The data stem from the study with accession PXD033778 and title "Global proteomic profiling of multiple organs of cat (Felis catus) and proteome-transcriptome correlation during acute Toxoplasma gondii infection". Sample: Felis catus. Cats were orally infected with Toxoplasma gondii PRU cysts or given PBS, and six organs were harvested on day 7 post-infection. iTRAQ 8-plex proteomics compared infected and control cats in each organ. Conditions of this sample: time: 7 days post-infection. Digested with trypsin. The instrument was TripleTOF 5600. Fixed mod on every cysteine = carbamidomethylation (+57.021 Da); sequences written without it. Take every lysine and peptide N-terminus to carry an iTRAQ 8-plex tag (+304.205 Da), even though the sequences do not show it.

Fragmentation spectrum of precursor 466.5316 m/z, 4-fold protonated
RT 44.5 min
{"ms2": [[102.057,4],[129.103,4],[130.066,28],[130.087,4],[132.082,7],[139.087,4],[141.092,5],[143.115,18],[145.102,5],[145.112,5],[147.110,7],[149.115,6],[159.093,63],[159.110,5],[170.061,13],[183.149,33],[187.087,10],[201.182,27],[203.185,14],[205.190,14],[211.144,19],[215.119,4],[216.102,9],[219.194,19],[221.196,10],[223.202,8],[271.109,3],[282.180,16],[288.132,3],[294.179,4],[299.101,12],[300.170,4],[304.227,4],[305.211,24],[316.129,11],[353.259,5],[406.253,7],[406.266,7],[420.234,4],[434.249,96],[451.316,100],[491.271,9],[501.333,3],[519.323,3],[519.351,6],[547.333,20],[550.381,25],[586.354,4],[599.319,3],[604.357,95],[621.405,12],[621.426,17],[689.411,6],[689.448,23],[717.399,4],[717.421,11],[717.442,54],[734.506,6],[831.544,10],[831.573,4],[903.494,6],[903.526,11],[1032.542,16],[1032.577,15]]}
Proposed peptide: ELGIWEPLAVK (secure)
Mods: only the fixed ones
Molecular formula: C74[13C]14H143N19[15N]2O22
Calculated monoisotopic mass: 1862.1127 Da
Mass error: -8.3 ppm
Intensity explained: 65%
Cleavages seen: 10 of 10
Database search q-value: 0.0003
Precursor neutral mass: 1862.097 Da
Residues the ladder does not order: none
Peak identities:
159.093: W immonium
183.149: internal PL-CO
211.144: internal PL
282.180: internal PLA
288.132: internal WE-CO
300.170: internal IW
305.211: intact tag
316.129: internal WE
406.266: a(1)
434.249: b(1)
451.316: y(1)
519.351: a(2)
547.333: b(2)
550.381: y(2)
586.354: b(3)-H2O
604.357: b(3)
621.426: y(3)
689.448: a(4)
717.442: b(4)
734.506: y(4)
831.573: y(5)
903.526: b(5)
1032.577: b(6)